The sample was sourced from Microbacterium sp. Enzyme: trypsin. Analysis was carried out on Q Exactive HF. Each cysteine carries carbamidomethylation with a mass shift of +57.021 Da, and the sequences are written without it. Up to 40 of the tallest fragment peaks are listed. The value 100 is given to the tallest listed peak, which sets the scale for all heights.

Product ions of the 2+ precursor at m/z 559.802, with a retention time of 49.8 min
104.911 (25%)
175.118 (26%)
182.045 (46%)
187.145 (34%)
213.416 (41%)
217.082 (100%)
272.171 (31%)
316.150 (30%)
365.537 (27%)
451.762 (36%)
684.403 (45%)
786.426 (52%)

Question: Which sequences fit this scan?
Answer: TDVFEVRPR
How sure: firm

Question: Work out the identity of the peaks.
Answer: 175.118 (y1) | 217.082 (b2) | 272.171 (y2) | 316.150 (b3) | 451.762 (y7 2+) | 786.426 (y6-NH3)

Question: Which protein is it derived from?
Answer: ABC transporter ATP-binding protein (NMQ05_08180, A0ACD4BAW6, Microbacterium maritypicum), residues 71 to 79; number of other genes with the same peptide: 1.

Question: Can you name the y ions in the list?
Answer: y1, y2 and y7.

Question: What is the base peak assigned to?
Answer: The ion at m/z 217.082 is b2, corresponding to the first 2 residues (TD), charge 1+.